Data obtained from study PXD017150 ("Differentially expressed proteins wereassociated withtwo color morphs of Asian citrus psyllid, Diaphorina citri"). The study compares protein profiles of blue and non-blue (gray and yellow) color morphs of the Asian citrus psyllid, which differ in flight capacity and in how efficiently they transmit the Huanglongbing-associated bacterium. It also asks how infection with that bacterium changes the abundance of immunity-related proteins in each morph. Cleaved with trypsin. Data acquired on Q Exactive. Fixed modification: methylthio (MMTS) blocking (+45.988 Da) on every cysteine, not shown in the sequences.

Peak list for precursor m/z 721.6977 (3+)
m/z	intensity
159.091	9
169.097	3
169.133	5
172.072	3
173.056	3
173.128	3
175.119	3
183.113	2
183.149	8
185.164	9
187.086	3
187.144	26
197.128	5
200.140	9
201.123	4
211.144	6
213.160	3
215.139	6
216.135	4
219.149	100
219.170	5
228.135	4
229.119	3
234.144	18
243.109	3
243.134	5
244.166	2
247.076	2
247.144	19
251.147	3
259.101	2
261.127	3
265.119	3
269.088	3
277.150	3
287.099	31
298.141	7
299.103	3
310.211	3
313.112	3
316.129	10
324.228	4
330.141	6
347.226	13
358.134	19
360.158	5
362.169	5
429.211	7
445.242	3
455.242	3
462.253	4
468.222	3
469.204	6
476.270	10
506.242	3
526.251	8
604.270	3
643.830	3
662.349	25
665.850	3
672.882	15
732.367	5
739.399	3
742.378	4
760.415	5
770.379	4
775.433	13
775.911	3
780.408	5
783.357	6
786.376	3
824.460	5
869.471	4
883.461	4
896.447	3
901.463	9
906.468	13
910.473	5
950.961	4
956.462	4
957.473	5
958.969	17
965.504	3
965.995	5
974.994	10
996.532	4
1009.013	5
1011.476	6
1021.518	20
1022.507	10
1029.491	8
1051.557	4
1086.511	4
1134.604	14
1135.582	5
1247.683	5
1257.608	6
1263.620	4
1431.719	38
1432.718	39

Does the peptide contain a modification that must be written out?
No.

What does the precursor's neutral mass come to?
From (m/z − 1.00728) × 3 we get 2162.071 Da.

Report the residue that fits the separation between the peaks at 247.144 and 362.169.
Gap of 115.025 observed, consistent with residue mass 115.027 for aspartate (D).

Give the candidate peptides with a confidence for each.
FVDGNAKPAEIDMLWELSK, 99%

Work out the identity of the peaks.
159.09 -> Imm-W, 169.10 -> internal-PA, 172.07 -> internal-GN, 173.06 -> internal-DG, 173.13 -> internal-LS-CO, 183.11 -> internal-LS-H2O, 200.14 -> internal-AK, 201.12 -> internal-LS, 215.14 -> internal-EI-CO, 216.14 -> y2-H2O, 219.15 -> a2, 229.12 -> internal-ID, 234.14 -> y2, 243.11 -> internal-GNA, 243.13 -> internal-EI, 247.08 -> internal-DM, 247.14 -> b2, 287.10 -> internal-DGN, 298.14 -> internal-PAE, 316.13 -> internal-WE, 347.23 -> y3, 358.13 -> internal-DGNA, 360.16 -> internal-IDM, 362.17 -> b3, 429.21 -> internal-LWE, 476.27 -> y4, 506.24 -> b10-H2O(2+), 526.25 -> internal-PAEID, 604.27 -> b6, 662.35 -> y5, 732.37 -> b7, 775.43 -> y6, 780.41 -> y13(2+), 901.46 -> y16(2+), 906.47 -> y7, 956.46 -> b17-H2O(2+), 958.97 -> y17(2+), 1011.48 -> b10-H2O, 1029.49 -> b10, 1257.61 -> b12, 1263.62 -> y10, 1431.72 -> y12, 1432.72 -> y12 M+1

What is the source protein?
NADH dehydrogenase [ubiquinone] flavoprotein 1, mitochondrial-like (LOC103509270, A0A3Q0IXP1), residues 91 to 109.

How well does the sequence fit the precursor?
The theoretical m/z is 721.6979, which gives an error of -0.2 ppm.